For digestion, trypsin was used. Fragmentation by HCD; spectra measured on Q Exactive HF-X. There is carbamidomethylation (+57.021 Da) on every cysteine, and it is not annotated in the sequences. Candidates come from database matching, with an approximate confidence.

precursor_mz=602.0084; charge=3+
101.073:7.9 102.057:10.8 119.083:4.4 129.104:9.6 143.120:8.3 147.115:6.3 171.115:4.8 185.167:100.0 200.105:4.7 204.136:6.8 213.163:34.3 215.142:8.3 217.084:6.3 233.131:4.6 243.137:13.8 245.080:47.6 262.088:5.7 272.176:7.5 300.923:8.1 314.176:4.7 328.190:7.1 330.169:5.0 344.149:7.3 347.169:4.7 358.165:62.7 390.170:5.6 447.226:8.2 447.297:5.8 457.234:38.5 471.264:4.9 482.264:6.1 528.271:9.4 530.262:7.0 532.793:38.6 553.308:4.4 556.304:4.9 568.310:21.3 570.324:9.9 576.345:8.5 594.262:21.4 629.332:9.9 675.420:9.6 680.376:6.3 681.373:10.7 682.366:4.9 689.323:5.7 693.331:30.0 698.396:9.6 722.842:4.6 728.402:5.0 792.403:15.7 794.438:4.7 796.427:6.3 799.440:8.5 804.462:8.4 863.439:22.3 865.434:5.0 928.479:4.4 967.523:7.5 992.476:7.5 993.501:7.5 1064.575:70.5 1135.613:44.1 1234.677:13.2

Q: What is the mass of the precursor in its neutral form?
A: It is 1803.003 Da, since (m/z − 1.00728) × 3 gives that value.

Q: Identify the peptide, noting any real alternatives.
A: {"IVDELVAPYEVEATKK": 0.90}

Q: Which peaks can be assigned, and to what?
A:
Imm-E	102.057
y1-H2O	129.104
int. VA-CO	143.120
y1	147.115
int. VA	171.115
a2	185.167
b2	213.163
int. EL-CO	215.142
int. DE-CO	217.084
int. EL	243.137
int. DE	245.080
b3	328.190
int. VDE	344.149
int. DEL	358.165
int. PYE	390.170
y4	447.297
b4	457.234
y9++	532.793
y10++	568.310
b5	570.324
y5	576.345
y6	675.420
int. PYEVEA	689.323
y14++	796.427
y7	804.462
y8	967.523
y9	1064.575
y10	1135.613
y11	1234.677
Another precursor seems to contribute: QKEIAQLEAVVM(ox)NEGK, 3+, precursor 601.66. Ions: y2 204.136, y4 447.226, y5 594.262, y6 693.331, b6 698.396, y7 792.403, y8 863.439